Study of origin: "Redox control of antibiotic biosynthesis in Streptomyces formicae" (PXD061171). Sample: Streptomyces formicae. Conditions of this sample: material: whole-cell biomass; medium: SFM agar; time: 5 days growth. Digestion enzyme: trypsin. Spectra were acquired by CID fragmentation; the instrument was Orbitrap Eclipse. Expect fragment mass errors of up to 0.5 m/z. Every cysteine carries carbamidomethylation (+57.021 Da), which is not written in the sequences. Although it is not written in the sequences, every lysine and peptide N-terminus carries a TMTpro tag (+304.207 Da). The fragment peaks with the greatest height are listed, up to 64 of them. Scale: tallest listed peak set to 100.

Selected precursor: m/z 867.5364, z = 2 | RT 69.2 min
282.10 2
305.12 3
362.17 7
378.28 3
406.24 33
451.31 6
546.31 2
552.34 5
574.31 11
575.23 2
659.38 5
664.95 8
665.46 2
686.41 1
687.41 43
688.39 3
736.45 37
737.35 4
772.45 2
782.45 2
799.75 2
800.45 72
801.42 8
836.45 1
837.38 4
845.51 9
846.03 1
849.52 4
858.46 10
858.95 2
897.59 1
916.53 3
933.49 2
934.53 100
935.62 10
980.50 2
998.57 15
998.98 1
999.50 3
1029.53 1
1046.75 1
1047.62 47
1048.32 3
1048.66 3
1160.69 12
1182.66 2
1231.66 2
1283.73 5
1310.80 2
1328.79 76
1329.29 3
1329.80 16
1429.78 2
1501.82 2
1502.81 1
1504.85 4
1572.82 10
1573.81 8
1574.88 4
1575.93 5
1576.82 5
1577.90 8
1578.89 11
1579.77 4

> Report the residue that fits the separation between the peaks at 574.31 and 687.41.
Gap of 113.10 observed, consistent with residue mass 113.08 for leucine or isoleucine (L/I).

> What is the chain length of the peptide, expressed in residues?
It contains 11 residues.

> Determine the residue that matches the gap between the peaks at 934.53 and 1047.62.
The gap comes to 113.09. The residue that fits is leucine or isoleucine (L/I), residue mass 113.08.

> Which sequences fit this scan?
TPAILPTPSTK
Match confidence: 99%

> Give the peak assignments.
y6 934.53 | y10 1328.79 | b5 800.45 | y7 1047.62 | b4 687.41 | y4 736.45 | b1 406.24 | b7 998.57 | y8 1160.69 | b3 574.31 | precursor-H2O++ 858.46 | y6 isotope 935.62 | b5 isotope 801.42 | y10++ 664.95 | y1 451.31 | b10 1283.73 | a4 659.38 | y2 552.34 | y5 837.38 | y4 isotope 737.35 | a1 378.28 | y6-H2O 916.53 | b4 isotope 688.39 | a5 772.45 | y10-H2O 1310.80 | b5-H2O 782.45 | b9 1182.66 | b3 isotope 575.23 | a3 546.31 | y9 1231.66 | b6 897.59

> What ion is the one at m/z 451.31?
At m/z 451.31: y1, corresponding to the last residue (K), charge 1+.

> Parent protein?
Putative secreted protein (KY5_0310c, A0A291Q1F6), residues 505 to 515.

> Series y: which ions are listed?
y1, y2, y4, y5, y6, y7, y8, y9 and y10.